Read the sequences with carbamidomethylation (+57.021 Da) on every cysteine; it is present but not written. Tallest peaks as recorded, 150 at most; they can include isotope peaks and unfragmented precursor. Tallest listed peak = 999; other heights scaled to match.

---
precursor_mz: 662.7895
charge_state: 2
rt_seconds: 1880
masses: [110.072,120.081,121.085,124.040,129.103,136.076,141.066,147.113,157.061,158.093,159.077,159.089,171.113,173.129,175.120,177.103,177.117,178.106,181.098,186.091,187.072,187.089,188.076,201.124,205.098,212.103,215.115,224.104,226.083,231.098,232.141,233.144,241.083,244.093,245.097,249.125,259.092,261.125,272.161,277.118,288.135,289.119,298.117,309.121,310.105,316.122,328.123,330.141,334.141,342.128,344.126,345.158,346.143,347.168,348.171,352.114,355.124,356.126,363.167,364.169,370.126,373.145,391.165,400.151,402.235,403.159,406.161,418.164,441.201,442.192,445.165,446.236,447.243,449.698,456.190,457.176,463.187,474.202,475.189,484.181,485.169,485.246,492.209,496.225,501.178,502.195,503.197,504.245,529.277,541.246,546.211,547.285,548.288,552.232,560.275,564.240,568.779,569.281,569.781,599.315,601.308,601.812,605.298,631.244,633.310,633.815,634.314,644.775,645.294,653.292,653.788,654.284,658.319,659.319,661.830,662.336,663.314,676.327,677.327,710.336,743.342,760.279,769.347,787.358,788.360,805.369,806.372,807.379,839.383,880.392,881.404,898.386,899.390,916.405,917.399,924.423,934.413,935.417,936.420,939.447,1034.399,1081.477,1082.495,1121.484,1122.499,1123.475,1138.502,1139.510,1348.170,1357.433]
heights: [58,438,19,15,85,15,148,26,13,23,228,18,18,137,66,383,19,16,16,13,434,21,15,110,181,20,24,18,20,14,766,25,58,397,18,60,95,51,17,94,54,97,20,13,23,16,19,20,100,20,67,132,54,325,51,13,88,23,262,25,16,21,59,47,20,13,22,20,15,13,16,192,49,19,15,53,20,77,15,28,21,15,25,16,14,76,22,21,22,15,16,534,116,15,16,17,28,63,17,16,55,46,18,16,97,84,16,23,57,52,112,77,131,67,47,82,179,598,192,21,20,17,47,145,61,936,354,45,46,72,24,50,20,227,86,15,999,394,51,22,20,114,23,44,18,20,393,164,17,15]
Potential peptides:
1. GEGFEEETVDGR (99%)
PTMs: none; Bonds covered: 10 of 11; Precursor neutral mass: 1323.564 Da; Order not fixed by the main ion series: G1-E2
Identified fragments: 175.120 y1, 232.141 y2, 347.168 y3, 446.236 y4, 547.285 y5, 676.327 y6, 805.369 y7, 934.413 y8, 1081.477 y9, 541.246 y9(2+), 1138.502 y10, 187.072 b2, 244.093 b3, 391.165 b4, 158.093 y1-NH3, 215.115 y2-NH3, 330.141 y3-NH3, 529.277 y5-H2O, 658.319 y6-H2O, 787.358 y7-H2O, 916.405 y8-H2O, 1121.484 y10-NH3, 226.083 b3-H2O, 502.195 b5-H2O, 760.279 b7-H2O, 159.077 a2, 363.167 a4, 653.788 parent-H2O(2+), 173.129 int TV-CO, 177.103 int GF-CO, 201.124 int TV, 205.098 int GF, 231.098 int ET, 241.083 int EE-H2O, 249.125 int FE-CO, 259.092 int EE, 277.118 int FE, 334.141 int EGF, 406.161 int FEE, 463.187 int EGFE, 120.081 Imm-F, 121.085 Imm-F+i, 178.106 int GF-CO+i, 188.076 b2+i, 233.144 y2+i, 245.097 b3+i, 348.171 y3+i, 364.169 a4+i, 447.243 y4+i, 503.197 b5-H2O+i, 548.288 y5+i, 654.284 parent-H2O(2+)+i, 659.319 y6-H2O+i, 677.327 y6+i, 788.360 y7-H2O+i, 806.372 y7+i, 807.379 y7+2i, 935.417 y8+i, 936.420 y8+2i, 1139.510 y10+i

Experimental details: Sample species: Homo sapiens. The method of fragmentation was HCD.